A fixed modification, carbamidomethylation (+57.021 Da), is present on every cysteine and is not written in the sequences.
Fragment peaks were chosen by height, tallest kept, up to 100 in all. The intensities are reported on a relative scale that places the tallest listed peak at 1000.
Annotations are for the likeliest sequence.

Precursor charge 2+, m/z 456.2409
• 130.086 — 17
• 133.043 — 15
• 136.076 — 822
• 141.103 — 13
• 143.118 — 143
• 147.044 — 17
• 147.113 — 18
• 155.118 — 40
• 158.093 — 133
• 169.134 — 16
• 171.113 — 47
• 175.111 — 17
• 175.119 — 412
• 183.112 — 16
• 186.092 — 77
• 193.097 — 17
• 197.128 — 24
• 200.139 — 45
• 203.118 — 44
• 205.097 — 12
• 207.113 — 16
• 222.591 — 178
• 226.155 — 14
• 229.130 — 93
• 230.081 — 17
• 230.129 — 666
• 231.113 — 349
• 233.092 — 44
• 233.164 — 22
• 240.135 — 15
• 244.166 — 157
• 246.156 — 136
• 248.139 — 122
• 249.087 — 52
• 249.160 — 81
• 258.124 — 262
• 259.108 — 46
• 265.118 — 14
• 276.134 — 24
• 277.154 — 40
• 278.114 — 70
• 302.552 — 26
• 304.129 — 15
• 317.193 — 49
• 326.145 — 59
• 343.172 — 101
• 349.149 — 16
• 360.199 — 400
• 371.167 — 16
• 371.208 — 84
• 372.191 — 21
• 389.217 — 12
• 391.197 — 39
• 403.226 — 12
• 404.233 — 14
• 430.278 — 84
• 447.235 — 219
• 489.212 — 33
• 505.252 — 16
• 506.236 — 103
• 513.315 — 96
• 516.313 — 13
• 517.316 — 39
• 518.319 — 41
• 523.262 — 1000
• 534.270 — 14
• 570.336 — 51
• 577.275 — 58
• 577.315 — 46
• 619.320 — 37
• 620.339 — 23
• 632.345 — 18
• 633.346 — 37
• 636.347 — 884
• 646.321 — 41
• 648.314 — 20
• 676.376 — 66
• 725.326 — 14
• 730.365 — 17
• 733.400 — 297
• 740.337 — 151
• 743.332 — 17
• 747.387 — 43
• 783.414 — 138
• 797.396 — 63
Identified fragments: 175.119 (y1) | 246.156 (y2) | 360.199 (y3) | 523.262 (y4) | 636.347 (y5) | 783.414 (y6) | 276.134 (b2) | 389.217 (b3) | 158.093 (y1-NH3) | 229.130 (y2-NH3) | 343.172 (y3-NH3) | 505.252 (y4-H2O) | 506.236 (y4-NH3) | 619.320 (y5-NH3) | 258.124 (b2-H2O) | 259.108 (b2-NH3) | 371.208 (b3-H2O) | 372.191 (b3-NH3) | 534.270 (b4-H2O) | 648.314 (b5-H2O) | 248.139 (a2) | 447.235 (parent-H2O++) | 249.160 (int LY-CO) | 277.154 (int LY) | 278.114 (int YN) | 349.149 (int YNA) | 391.197 (int LYN) | 136.076 (Y immonium)
Best hit: QFLYNAR
Match confidence: very high, 99%
Elemental formula: C42H62N12O11
Calculated monoisotopic mass: 910.4661 Da
Matched intensity: 60%
Cleavages seen: 6 of 6
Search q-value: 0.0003
Observed mass: 910.467 Da
Residues the ladder does not order: none

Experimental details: Species: Cajanus cajan. Sample conditions: material: leaf. Digestion of the proteins employed trypsin. The mass spectrometer used for acquisition was Q Exactive HF.